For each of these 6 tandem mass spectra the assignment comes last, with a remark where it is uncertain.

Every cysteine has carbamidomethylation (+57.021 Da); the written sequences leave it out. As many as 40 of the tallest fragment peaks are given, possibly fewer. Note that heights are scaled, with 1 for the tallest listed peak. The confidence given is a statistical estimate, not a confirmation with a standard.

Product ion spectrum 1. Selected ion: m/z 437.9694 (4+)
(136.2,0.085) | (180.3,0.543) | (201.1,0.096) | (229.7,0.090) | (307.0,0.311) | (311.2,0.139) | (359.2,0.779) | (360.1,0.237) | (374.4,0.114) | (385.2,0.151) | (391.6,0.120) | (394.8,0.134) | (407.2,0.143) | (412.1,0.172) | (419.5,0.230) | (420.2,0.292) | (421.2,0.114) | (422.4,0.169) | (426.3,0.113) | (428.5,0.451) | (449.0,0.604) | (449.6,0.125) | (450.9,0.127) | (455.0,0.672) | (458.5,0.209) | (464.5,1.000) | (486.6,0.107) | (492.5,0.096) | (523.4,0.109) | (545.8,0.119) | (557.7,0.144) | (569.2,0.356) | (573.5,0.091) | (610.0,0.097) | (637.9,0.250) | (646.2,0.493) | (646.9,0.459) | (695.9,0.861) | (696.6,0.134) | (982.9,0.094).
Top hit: GDWVSCGAM(ox)LSPLLAR
Assignment confidence: more likely than not
Measured neutral mass: 1747.848 Da
Interpreted peaks: 180.3 [y3++ or b3++], 359.2 [y3+ or b3+], 385.2 [y7++], 569.2 [y5+], 646.2 [y12++], 695.9 [y13++ or b13++]

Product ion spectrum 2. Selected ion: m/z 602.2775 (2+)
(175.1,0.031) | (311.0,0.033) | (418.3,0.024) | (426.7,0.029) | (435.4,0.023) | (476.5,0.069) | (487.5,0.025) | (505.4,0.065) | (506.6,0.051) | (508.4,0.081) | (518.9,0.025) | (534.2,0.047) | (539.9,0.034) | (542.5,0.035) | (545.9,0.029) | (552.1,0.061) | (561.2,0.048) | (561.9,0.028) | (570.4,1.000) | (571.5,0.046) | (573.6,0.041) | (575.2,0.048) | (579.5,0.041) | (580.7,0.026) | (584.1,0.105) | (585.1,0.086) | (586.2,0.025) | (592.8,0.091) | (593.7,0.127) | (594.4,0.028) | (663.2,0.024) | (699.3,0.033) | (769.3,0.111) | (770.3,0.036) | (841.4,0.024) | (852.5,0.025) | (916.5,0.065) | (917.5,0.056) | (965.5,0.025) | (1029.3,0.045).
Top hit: GMVM(ox)YTSKDR
Assignment confidence: almost certain
Calculated monoisotopic mass: 1202.5424 Da; Mass error: -1.6 ppm; Source protein: Pancreatic adenocarcinoma up-regulated factor (ZG16B, Q96DA0); Location: 96-105; Measured neutral mass: 1202.540 Da; Order not fixed by the main ion series: G1-M2, Y5-T6, K8-D9
Interpreted peaks: 175.1 [y1+], 418.3 [y3+], 505.4 [y4+], 508.4 [y8++], 570.4 [a5+], 592.8 [precursor-H2O++], 699.3 [b6+], 769.3 [y6+], 770.3 [y6+ iso1], 916.5 [y7+], 1029.3 [b9+]

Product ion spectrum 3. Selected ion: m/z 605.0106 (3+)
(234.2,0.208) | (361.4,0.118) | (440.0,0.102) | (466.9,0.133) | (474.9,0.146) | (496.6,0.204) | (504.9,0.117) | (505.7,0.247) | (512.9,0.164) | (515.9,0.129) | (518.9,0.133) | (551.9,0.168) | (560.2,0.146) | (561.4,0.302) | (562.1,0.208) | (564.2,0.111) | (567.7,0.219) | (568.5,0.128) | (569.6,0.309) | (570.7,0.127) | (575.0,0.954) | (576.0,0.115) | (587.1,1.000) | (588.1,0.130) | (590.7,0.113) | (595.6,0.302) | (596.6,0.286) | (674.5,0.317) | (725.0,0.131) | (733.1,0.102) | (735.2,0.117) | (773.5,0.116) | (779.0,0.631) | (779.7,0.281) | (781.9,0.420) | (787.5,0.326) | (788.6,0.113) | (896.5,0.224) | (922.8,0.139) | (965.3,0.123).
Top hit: QKAQEAEKLLNNVISK
Assignment confidence: highly likely
Calculated monoisotopic mass: 1812.0105 Da; Mass error: -0.3 ppm; Source protein: BPI fold-containing family A member 2 (BPIFA2, Q96DR5); Location: 76-91; Measured neutral mass: 1812.010 Da; Order not fixed by the main ion series: Q1-K2, A3-L9, N12-I14, S15-K16
Interpreted peaks: 234.2 [y2+], 504.9 [b9-H2O++], 560.2 [y5+], 561.4 [b10-H2O++], 674.5 [y6+], 725.0 [b13-H2O++], 779.0 [y14++], 787.5 [y7+], 788.6 [y7+ iso1]

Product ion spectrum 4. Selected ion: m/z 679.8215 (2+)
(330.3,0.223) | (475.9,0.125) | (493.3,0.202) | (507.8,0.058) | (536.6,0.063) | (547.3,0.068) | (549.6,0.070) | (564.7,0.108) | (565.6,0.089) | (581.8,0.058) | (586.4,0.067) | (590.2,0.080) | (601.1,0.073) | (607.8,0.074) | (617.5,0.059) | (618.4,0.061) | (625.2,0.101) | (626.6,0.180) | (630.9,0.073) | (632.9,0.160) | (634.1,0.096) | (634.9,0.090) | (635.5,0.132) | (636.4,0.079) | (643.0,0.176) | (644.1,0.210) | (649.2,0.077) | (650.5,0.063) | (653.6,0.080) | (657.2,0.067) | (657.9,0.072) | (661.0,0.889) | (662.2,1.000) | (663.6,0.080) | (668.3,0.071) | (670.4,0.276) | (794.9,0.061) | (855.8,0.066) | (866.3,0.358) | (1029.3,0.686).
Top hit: QDM(ox)LESGLGHQK
Assignment confidence: about even
Measured neutral mass: 1357.628 Da
Interpreted peaks: -

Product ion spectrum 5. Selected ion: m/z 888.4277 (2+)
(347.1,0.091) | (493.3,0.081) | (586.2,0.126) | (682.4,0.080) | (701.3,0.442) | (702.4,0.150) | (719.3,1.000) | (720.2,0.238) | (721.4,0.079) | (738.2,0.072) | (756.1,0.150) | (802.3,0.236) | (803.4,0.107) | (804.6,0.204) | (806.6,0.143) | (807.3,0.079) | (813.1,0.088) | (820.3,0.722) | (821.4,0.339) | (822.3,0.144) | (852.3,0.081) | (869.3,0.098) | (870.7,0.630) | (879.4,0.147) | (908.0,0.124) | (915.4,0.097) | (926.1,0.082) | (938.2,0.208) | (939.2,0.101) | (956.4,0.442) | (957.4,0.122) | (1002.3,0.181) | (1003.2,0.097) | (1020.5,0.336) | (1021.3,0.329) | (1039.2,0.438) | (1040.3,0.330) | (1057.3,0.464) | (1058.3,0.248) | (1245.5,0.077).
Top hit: no peptide assigned
Measured neutral mass: 1774.841 Da

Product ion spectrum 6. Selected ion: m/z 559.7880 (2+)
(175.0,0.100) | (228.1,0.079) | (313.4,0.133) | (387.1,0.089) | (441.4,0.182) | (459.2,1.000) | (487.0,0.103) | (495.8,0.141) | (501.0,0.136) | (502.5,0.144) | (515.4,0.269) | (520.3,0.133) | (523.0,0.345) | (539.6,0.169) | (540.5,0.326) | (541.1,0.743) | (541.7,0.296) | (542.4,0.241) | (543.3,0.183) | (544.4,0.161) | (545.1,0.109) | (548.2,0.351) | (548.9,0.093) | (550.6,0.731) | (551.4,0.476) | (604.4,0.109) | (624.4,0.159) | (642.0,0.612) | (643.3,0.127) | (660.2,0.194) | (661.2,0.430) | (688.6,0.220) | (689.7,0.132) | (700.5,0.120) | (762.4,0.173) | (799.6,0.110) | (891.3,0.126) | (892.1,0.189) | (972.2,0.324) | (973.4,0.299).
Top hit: unassigned
Measured neutral mass: 1117.561 Da

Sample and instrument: Species of origin: Homo sapiens. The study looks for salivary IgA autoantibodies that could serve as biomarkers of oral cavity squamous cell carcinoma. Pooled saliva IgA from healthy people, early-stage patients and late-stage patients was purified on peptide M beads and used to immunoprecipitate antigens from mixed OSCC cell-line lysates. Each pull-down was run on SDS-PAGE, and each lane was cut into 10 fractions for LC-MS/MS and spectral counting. Protein digestion was performed with trypsin. Instrument used: LTQ Orbitrap XL. Fragmentation used: CID. Fragments were measured at unit resolution, so match them within 0.5 m/z.